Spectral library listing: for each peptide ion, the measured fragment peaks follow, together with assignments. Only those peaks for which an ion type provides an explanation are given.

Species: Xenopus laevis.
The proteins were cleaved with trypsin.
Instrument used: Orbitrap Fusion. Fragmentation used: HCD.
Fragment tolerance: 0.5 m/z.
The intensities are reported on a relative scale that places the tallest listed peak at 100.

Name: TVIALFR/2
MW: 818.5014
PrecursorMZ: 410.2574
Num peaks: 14
173.06 100 a2
175.06 21 y1
201.07 18 b2
305.10 11 y2-NH3
322.16 3 y2
418.22 7 y3-NH3
435.34 11 y3
436.23 4 y3 M+1
489.23 3 y4-NH3
506.32 31 y4
507.33 11 y4 M+1
602.31 4 y5-NH3
603.23 1 y5-NH3 M+1
619.34 65 y5
Probability: 0.99

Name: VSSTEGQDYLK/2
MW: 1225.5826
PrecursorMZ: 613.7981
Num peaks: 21
129.08 55 y1-H2O
136.05 59 Y immonium
147.04 39 y1
159.08 75 a2
187.10 75 b2
256.09 19 b3-H2O
260.12 19 y2
357.16 16 b4-H2O
423.25 38 y3
511.90 29 y9-H2O²⁺
723.32 100 y6
724.27 38 y6 M+1
852.44 63 y7
853.45 35 y7 M+1
953.35 50 y8
954.34 24 y8 M+1
1040.42 87 y9
1041.47 59 y9 M+1
1109.43 6 y10-H2O
1127.50 66 y10
1128.56 45 y10 M+1
Probability: 0.99

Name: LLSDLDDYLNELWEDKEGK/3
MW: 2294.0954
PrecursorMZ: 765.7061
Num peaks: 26
136.05 13 Y immonium
199.18 100 a2
204.18 14 y2
227.17 34 b2
315.18 5 y3-H2O
316.05 14 y3-NH3
333.17 7 y3
461.22 15 y4
576.31 11 y5
687.27 17 y6-H2O
705.25 13 y6
762.67 14 y12²⁺
891.34 27 y7
934.06 20 y15²⁺
973.00 13 b16-H2O²⁺
1004.43 17 y8
1005.49 12 y8 M+1
1035.21 53 y17²⁺
1133.47 10 y9
1134.55 6 y9 M+1
1145.66 6 b10-NH3
1230.48 7 y10-NH3
1247.65 25 y10
1248.62 25 y10 M+1
1360.69 14 y11
1523.67 7 y12
Probability: 0.99

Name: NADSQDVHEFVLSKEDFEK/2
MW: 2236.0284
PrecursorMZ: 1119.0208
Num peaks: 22
129.06 30 y1-H2O
258.19 28 y2-H2O
276.15 17 y2
423.18 28 y3
614.18 17 b6-NH3
631.08 22 b6
667.29 16 y5
730.51 20 b7
795.37 18 y6
839.42 24 a8
882.40 46 y7
979.35 22 b9-NH3
995.69 31 y8
996.48 48 b9
997.62 27 b9 M+1
1026.66 38 y17²⁺
1110.89 100 parent-NH3²⁺
1241.73 83 y10
1353.61 18 y11-NH3
1425.60 28 b13-NH3
1426.60 16 b13-NH3 M+1
1507.71 19 y12
Probability: 0.99

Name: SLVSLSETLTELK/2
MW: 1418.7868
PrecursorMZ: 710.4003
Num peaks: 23
129.10 21 y1-H2O
147.11 10 y1
173.10 85 a2
201.09 100 b2
260.17 12 y2
300.13 21 b3
369.26 19 b4-H2O
387.23 9 b4
490.24 19 y4
585.24 8 y5-H2O
587.43 11 b6
704.41 18 y6
833.50 15 y7
834.48 10 y7 M+1
920.38 65 y8
921.46 38 y8 M+1
1033.52 18 y9
1034.65 12 y9 M+1
1103.59 7 y10-NH3
1120.49 62 y10
1121.57 46 y10 M+1
1219.61 30 y11
1220.62 17 y11 M+1
Probability: 0.99